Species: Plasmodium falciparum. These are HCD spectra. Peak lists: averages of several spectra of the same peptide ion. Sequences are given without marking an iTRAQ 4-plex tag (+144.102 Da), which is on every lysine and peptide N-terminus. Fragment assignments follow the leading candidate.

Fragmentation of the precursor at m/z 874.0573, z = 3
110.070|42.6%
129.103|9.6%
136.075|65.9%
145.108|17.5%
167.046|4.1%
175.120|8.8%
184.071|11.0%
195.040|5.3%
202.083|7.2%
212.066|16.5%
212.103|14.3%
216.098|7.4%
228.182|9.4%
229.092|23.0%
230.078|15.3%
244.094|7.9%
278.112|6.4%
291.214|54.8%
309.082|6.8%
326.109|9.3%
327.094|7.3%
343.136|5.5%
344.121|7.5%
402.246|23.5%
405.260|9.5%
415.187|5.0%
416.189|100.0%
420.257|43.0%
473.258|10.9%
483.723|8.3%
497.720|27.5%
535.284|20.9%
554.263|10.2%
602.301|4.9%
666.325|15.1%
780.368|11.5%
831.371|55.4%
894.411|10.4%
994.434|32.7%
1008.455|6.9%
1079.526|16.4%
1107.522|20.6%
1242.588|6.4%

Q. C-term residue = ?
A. Lysine, written K.

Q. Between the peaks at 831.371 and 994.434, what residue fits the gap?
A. The two peaks differ by 163.063; this matches tyrosine (Y), residue mass 163.063.

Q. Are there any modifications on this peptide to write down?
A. The answer is no.

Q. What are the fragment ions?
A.
m/z 291.214: y1
m/z 420.257: y2
m/z 535.284: y3
m/z 666.325: y4
m/z 780.368: y5
m/z 894.411: y6
m/z 1008.455: y7
m/z 473.258: b3
m/z 602.301: b4
m/z 831.371: b6
m/z 416.189: b6 2+
m/z 994.434: b7
m/z 497.720: b7 2+
m/z 1107.522: b8
m/z 554.263: b8 2+
m/z 402.246: y2-H2O
m/z 1079.526: a8
m/z 202.083: ND-CO internal
m/z 216.098: EN-CO internal
m/z 229.092: NN internal
m/z 230.078: ND internal
m/z 244.094: EN internal
m/z 278.112: YN internal
m/z 343.136: NNN internal
m/z 136.075: immonium Y
m/z 145.108: tag ion

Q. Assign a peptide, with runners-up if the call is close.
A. RGDENDYIYNNNNNNMDEK
ID confidence: confident, 99%
Other candidates: none in contention